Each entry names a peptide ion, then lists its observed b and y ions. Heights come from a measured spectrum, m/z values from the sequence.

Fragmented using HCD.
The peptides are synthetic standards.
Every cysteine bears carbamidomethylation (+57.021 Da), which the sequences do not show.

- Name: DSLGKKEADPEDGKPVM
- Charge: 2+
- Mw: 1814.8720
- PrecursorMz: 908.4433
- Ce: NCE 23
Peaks
346.180 [0.461][y(3)] 373.172 [0.023][b(4)] 474.274 [0.023][y(4)] 501.267 [0.038][b(5)] 531.296 [0.333][y(5)] 629.362 [0.059][b(6)] 643.299 [0.062][b(12)^2] 646.323 [0.044][y(6)] 722.361 [0.028][y(13)^2] 735.857 [0.689][b(14)^2]
750.872 [0.050][y(14)^2] 758.404 [0.062][b(7)] 784.384 [0.085][b(15)^2] 807.414 [0.050][y(15)^2] 829.441 [0.088][b(8)] 833.918 [0.644][b(16)^2] 850.930 [0.309][y(16)^2] 872.418 [0.948][y(8)] 944.468 [1.000][b(9)] 987.445 [0.043][y(9)]
1058.482 [0.035][y(10)] 1170.564 [0.051][b(11)] 1187.525 [0.057][y(11)] 1285.591 [0.177][b(12)] 1315.620 [0.056][y(12)] 1470.707 [0.119][b(14)]

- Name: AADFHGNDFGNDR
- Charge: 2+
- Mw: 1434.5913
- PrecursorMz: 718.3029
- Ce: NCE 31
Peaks
143.081 [0.071][b(2)] 175.119 [0.386][y(1)] 258.108 [0.245][b(3)] 461.210 [0.106][y(4)] 516.218 [0.667][y(9)^2] 516.712 [0.135][b(10)^2] 542.236 [0.073][b(5)] 589.752 [0.231][y(10)^2] 599.257 [0.070][b(6)] 608.279 [0.442][y(5)]
647.266 [0.122][y(11)^2] 682.784 [0.064][y(12)^2] 723.306 [0.098][y(6)] 828.327 [0.106][b(8)] 837.349 [0.158][y(7)] 894.370 [1.000][y(8)] 1031.429 [0.324][y(9)] 1032.417 [0.133][b(10)] 1178.497 [0.065][y(10)] 1261.487 [0.069][b(12)]

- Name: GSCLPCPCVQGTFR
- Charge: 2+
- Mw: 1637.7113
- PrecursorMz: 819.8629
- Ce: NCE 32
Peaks
145.061 [0.010][b(2)] 175.119 [0.024][y(1)] 305.091 [0.219][b(3)] 322.187 [0.015][y(2)] 418.175 [0.024][b(4)] 434.211 [0.004][y(7)^2] 480.257 [0.045][y(4)] 482.737 [0.054][y(8)^2] 562.752 [0.046][y(9)^2] 608.315 [0.054][y(5)]
611.279 [0.080][y(10)^2] 667.821 [0.010][y(11)^2] 675.259 [0.005][b(6)] 707.383 [0.036][y(6)] 867.414 [0.026][y(7)] 964.467 [0.502][y(8)] 1124.498 [0.094][y(9)] 1221.550 [1.000][y(10)] 1334.634 [0.043][y(11)]

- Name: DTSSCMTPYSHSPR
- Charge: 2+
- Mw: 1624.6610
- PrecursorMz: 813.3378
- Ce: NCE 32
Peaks
175.119 [0.033][y(1)] 217.082 [0.079][b(2)] 272.172 [0.124][y(2)] 304.114 [0.020][b(3)] 359.204 [0.138][y(3)] 391.146 [0.027][b(4)] 422.209 [0.037][y(7)^2] 472.733 [0.034][y(8)^2] 496.263 [0.097][y(4)] 538.253 [0.009][y(9)^2]
551.177 [0.046][b(5)] 583.295 [0.125][y(5)] 618.268 [0.065][y(10)^2] 661.784 [0.077][y(11)^2] 682.217 [0.030][b(6)] 705.300 [0.118][y(12)^2] 746.358 [0.048][y(6)] 755.824 [0.062][y(13)^2] 783.265 [0.039][b(7)] 843.411 [1.000][y(7)]
880.318 [0.007][b(8)] 944.458 [0.358][y(8)] 1075.499 [0.223][y(9)] 1235.530 [0.139][y(10)] 1267.472 [0.019][b(11)] 1322.562 [0.077][y(11)] 1354.504 [0.019][b(12)] 1409.594 [0.039][y(12)]

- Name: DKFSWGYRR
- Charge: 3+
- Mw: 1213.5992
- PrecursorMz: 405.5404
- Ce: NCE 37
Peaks
175.119 [0.531][y(1)] 244.129 [0.042][b(2)] 247.645 [0.016][y(3)^2] 276.156 [0.050][y(4)^2] 331.220 [0.021][y(2)] 369.196 [0.176][y(5)^2] 391.198 [0.043][b(3)] 412.712 [0.603][y(6)^2] 486.246 [1.000][y(7)^2] 550.293 [0.035][y(8)^2]
551.305 [0.108][y(4)] 737.384 [0.044][y(5)] 824.416 [0.061][y(6)]

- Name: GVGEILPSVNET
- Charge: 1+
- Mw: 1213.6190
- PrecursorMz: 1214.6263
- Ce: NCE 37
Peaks
120.066 [0.015][y(1)] 157.097 [0.514][b(2)] 214.119 [0.561][b(3)] 249.108 [0.089][y(2)] 343.161 [1.000][b(4)] 363.151 [0.205][y(3)] 456.245 [0.370][b(5)] 462.219 [0.079][y(4)] 549.251 [0.048][y(5)] 569.329 [0.064][b(6)]
646.304 [0.672][y(6)] 759.388 [0.085][y(7)]

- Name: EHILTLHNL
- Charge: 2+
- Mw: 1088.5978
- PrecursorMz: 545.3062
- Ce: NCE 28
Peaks
132.102 [0.210][y(1)] 246.145 [0.221][y(2)] 267.109 [1.000][b(2)] 380.193 [0.525][b(3)] 383.204 [0.351][y(3)] 422.737 [0.169][b(7)^2] 479.759 [0.370][b(8)^2] 480.785 [0.227][y(8)^2] 493.277 [0.096][b(4)] 496.288 [0.134][y(4)]
594.325 [0.070][b(5)] 597.336 [0.382][y(5)] 707.409 [0.099][b(6)] 710.420 [0.629][y(6)] 823.504 [0.738][y(7)] 844.468 [0.070][b(7)] 958.510 [0.362][b(8)]

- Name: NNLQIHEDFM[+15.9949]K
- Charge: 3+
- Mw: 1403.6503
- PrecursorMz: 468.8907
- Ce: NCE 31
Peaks
147.113 [0.254][y(1)] 229.093 [0.314][b(2)] 294.148 [0.144][y(2)] 342.177 [0.081][b(3)] 411.676 [0.850][y(6)^2] 441.217 [0.312][y(3)] 468.218 [1.000][y(7)^2] 482.728 [0.087][b(8)^2] 532.247 [0.264][y(8)^2] 556.244 [0.193][y(4)]
588.790 [0.358][y(9)^2] 645.811 [0.131][y(10)^2] 685.286 [0.418][y(5)] 822.345 [0.466][y(6)] 935.429 [0.219][y(7)] 1063.488 [0.040][y(8)]

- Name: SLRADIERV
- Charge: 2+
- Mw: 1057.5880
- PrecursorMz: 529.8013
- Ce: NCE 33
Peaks
118.086 [1.000][y(1)] 201.123 [0.605][b(2)] 274.187 [0.189][y(2)] 357.224 [0.117][b(3)] 471.262 [0.380][b(8)^2] 516.314 [0.498][y(4)] 543.289 [0.762][b(5)] 631.341 [0.093][y(5)] 656.373 [0.248][b(6)] 702.378 [0.404][y(6)]
785.415 [0.435][b(7)]

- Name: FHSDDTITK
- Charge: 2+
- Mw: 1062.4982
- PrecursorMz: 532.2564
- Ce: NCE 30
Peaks
147.113 [0.167][y(1)] 248.160 [0.316][y(2)] 285.135 [0.825][b(2)] 361.245 [0.034][y(3)] 372.167 [0.047][b(3)] 458.722 [0.850][y(8)^2] 462.292 [0.096][y(4)] 487.194 [0.018][b(4)] 577.319 [0.056][y(5)] 602.221 [0.052][b(5)]
692.346 [0.080][y(6)] 703.268 [0.110][b(6)] 779.378 [1.000][y(7)] 816.352 [0.074][b(7)] 916.437 [0.034][y(8)] 917.400 [0.038][b(8)]